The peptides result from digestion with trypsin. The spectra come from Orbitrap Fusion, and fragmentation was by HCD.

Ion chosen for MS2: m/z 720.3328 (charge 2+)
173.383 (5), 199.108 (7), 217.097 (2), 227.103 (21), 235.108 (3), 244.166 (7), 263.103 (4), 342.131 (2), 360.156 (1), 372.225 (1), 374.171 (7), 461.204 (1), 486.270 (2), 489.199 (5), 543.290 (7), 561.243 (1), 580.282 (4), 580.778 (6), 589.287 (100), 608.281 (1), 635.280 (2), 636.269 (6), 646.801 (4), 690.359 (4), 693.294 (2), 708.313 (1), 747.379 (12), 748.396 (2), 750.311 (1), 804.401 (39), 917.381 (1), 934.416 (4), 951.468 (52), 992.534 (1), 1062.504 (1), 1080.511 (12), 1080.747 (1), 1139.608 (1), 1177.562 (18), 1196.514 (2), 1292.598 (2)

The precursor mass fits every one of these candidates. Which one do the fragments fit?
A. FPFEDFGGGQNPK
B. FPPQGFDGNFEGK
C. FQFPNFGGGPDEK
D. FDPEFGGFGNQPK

Answer: D

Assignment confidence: 0.99
Fragment annotation: 199.108 is int(PE-CO), 227.103 is int(PE), 235.108 is a2, 244.166 is y2, 263.103 is b2, 342.131 is int(DPE), 360.156 is b3, 372.225 is y3, 374.171 is int(PEF), 461.204 is a4, 486.270 is y4, 489.199 is b4, 543.290 is y5, 580.282 is y11-H2O++, 580.778 is y11-NH3++, 589.287 is y11++, 635.280 is int(PEFGGF), 636.269 is b5, 646.801 is y12++, 690.359 is y6, 693.294 is b6, 747.379 is y7, 750.311 is b7, 804.401 is y8, 951.468 is y9, 1062.504 is y10-H2O, 1080.511 is y10, 1177.562 is y11, 1196.514 is b11, 1292.598 is y12